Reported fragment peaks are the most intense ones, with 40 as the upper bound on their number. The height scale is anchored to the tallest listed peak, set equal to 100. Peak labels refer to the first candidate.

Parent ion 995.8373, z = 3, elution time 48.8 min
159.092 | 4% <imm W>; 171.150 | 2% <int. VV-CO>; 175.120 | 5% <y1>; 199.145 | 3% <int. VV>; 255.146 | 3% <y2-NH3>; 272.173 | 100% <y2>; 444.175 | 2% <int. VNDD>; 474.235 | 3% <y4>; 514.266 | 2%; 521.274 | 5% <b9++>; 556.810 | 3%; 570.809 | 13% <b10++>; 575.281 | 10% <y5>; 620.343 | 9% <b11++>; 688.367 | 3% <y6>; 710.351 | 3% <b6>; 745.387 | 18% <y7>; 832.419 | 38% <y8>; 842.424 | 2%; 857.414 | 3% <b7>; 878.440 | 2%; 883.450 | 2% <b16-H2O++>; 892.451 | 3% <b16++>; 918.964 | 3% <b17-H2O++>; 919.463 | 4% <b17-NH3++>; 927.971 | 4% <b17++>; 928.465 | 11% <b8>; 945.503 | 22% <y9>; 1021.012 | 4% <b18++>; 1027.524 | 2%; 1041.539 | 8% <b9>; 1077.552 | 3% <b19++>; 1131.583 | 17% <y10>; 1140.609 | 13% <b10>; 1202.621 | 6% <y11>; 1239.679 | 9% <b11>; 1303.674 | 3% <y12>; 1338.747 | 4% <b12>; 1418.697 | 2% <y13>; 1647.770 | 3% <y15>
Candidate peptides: {"IDKSHEFALVVVNDDTAWLSGLTSDPR": "99%"}
Modified residues: none | Chemical formula: C132H205N35O44 | Explained intensity: 97% | Bonds covered: 19 of 26 | Residues the ladder does not order: I1-E6, N13-D14, S24-D25

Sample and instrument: The origin of the sample is Homo sapiens. Enzyme: trypsin. The peptide ions were fragmented by HCD.